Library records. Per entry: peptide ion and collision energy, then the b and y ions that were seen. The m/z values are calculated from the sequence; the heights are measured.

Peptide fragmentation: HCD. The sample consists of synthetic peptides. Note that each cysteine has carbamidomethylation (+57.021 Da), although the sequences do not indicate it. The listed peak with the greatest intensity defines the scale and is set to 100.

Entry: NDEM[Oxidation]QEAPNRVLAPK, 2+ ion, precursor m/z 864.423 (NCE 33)
147.113 : 14 y1
230.077 : 14 b2
244.166 : 100 y2
315.203 : 25 y3
359.120 : 15 b3
428.287 : 5 y4
506.155 : 8 b4
601.249 : 8 b10^2
634.214 : 3 b5
650.783 : 5 b11^2
685.366 : 6 y12^2
749.888 : 10 y13^2
763.256 : 4 b6
834.293 : 3 b7
894.552 : 43 y8
965.589 : 27 y9
1094.632 : 17 y10
1201.490 : 3 b10
1222.690 : 13 y11
1369.726 : 4 y12
1413.643 : 10 b12
1484.680 : 32 b13

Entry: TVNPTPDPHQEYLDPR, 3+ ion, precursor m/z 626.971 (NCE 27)
175.119 : 3 y1
201.123 : 20 b2
272.172 : 100 y2
315.166 : 10 b3
513.267 : 1 b5
529.257 : 1 y8^2
577.783 : 20 y9^2
663.346 : 2 y5
683.823 : 14 y11^2
725.346 : 2 b7
734.347 : 4 y12^2
782.873 : 14 y13^2
792.389 : 1 y6
839.895 : 14 y14^2
920.447 : 3 y7
1154.559 : 5 y9
1366.639 : 3 y11

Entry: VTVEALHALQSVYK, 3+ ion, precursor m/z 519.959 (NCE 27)
147.113 : 4 y1
201.123 : 22 b2
310.176 : 8 y2
473.261 : 10 y8^2
496.277 : 3 y4
529.803 : 4 y9^2
565.322 : 15 y10^2
624.335 : 3 y5
629.843 : 34 y11^2
679.377 : 100 y12^2
729.901 : 74 y13^2
737.419 : 5 y6
808.456 : 13 y7
945.515 : 12 y8
1058.599 : 3 y9
1129.636 : 2 y10
1258.679 : 2 y11